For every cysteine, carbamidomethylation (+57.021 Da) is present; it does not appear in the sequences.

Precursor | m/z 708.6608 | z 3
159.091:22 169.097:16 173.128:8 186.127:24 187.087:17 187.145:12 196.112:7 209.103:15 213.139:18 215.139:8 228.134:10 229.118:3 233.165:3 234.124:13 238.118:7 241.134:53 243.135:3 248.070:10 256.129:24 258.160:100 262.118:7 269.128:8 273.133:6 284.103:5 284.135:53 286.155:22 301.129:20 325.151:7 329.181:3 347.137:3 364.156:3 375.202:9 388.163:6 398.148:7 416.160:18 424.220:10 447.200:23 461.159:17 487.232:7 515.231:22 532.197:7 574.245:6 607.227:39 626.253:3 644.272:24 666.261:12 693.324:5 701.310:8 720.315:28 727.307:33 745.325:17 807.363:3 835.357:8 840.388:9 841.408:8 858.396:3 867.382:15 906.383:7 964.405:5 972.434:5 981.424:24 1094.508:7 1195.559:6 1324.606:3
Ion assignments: 284.135 -> y3 +HAG, 447.200 -> y4 +Y, 607.227 -> y5 +C, 720.315 -> y6 +L, 867.382 -> y7 +F, 981.424 -> y8 +N, 1094.508 -> y9 +I, 1195.559 -> y10 +T, 1324.606 -> y11 +E, 286.155 -> b2 +WV, 701.310 -> b6, 964.405 -> y8-NH3, 258.160 -> a2, 238.118 -> PAS-H2O internal, 256.129 -> PAS internal, 329.181 -> TIN internal, 347.137 -> SCV internal, 375.202 -> INF internal, 416.160 -> PASC internal, 461.159 -> CYH internal, 515.231 -> PASCV internal, 532.197 -> CYHA internal, 574.245 -> LCYH internal, 644.272 -> PASCVE internal, 159.091 -> imm. W
Proposed peptide: WVPASCVETINFLCYHAG [50%]; or WVPASCVETLNFLCYHAG [50%]

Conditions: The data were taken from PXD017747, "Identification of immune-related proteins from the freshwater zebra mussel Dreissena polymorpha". Sample origin: Dreissena polymorpha. Enzyme: trypsin. The instrument used was Q Exactive HF.